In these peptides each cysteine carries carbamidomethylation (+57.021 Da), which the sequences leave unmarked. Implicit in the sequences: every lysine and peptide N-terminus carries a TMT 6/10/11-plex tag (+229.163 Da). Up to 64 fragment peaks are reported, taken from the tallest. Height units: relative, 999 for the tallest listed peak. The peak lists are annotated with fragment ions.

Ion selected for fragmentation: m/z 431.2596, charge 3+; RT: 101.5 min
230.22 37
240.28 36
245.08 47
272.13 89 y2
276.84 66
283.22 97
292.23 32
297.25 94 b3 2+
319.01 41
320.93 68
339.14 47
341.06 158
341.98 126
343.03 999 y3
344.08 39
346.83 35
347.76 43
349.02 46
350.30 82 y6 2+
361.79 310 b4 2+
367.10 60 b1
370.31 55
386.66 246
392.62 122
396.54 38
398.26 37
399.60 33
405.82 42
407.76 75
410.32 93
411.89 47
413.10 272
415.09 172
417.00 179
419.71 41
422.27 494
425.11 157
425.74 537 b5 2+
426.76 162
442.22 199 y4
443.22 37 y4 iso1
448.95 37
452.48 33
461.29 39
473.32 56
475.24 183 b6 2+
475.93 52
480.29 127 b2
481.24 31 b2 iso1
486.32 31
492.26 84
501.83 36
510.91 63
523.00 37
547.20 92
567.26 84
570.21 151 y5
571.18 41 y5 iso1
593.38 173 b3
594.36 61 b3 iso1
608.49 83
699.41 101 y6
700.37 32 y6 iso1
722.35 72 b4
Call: HLLEQVAPR
How sure: 99%
Also possible: -
Elemental formula: C55[13C]4H99N16[15N]O15
Calculated monoisotopic mass: 1290.7611 Da
Error: -3.2 ppm
Cleavages seen: 7 of 8

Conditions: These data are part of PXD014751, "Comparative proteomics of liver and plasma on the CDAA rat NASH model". The material is from Rattus norvegicus. Peptides were generated by digestion with trypsin. The fragmentation method was CID, and the measurements were made on Orbitrap Fusion Lumos. Low-resolution MS/MS; allow 0.5 m/z on fragment masses.